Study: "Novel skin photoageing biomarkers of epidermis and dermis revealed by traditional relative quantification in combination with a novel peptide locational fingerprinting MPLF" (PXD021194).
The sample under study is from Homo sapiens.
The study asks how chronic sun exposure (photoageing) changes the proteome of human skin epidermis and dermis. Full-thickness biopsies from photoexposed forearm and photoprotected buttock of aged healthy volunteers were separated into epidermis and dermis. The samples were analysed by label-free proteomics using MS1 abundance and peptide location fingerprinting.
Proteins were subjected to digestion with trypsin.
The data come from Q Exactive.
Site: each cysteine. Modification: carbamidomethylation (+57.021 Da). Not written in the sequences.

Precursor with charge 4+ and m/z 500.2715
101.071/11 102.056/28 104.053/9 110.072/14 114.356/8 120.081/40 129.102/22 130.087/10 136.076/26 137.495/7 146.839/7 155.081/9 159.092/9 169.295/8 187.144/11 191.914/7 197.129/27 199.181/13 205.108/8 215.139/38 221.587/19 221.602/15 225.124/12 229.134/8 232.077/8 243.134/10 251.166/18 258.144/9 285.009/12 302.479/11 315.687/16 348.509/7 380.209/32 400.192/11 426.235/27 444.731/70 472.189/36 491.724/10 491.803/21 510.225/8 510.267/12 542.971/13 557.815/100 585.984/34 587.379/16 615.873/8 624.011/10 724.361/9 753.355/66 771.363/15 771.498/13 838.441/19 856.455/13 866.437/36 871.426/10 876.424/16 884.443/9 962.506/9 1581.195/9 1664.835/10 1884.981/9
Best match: ELERENLLLEEELRGR (near certain)
Molecular formula: C84H144N26O30
Mass error: +1.4 ppm
Residues whose order the peaks leave open: E1-L2, R4-N6, R14-R16
Peaks accounted for:
101.071/11(unassigned) 102.056/28(a1+) 104.053/9(unassigned) 110.072/14(unassigned) 114.356/8(unassigned) 120.081/40(unassigned) 129.102/22(unassigned) 130.087/10(y3+++) 136.076/26(unassigned) 137.495/7(unassigned) 146.839/7(unassigned) 155.081/9(unassigned) 159.092/9(unassigned) 169.295/8(unassigned) 187.144/11(unassigned) 191.914/7(unassigned) 197.129/27(unassigned) 199.181/13(unassigned) 205.108/8(unassigned) 215.139/38(a2+) 221.587/19(unassigned) 221.602/15(unassigned) 225.124/12(b2-H2O+) 229.134/8(unassigned) 232.077/8(unassigned) 243.134/10(b2+) 251.166/18(y4++) 258.144/9(unassigned) 285.009/12(unassigned) 302.479/11(unassigned) 315.687/16(y5++) 348.509/7(unassigned) 380.209/32(y6++) 400.192/11(int REN) 426.235/27(unassigned) 444.731/70(y7++) 472.189/36(unassigned) 491.724/10(unassigned) 491.803/21(unassigned) 510.225/8(unassigned) 510.267/12(b4-H2O+) 542.971/13(y13+++) 557.815/100(y9++) 585.984/34(y14+++) 587.379/16(unassigned) 615.873/8(unassigned) 624.011/10(unassigned) 724.361/9(unassigned) 753.355/66(b6-H2O+) 771.363/15(b6+) 771.498/13(unassigned) 838.441/19(unassigned) 856.455/13(a7+) 866.437/36(b7-H2O+) 871.426/10(y7-NH3+) 876.424/16(unassigned) 884.443/9(b7+) 962.506/9(unassigned) 1581.195/9(unassigned) 1664.835/10(unassigned) 1884.981/9(unassigned)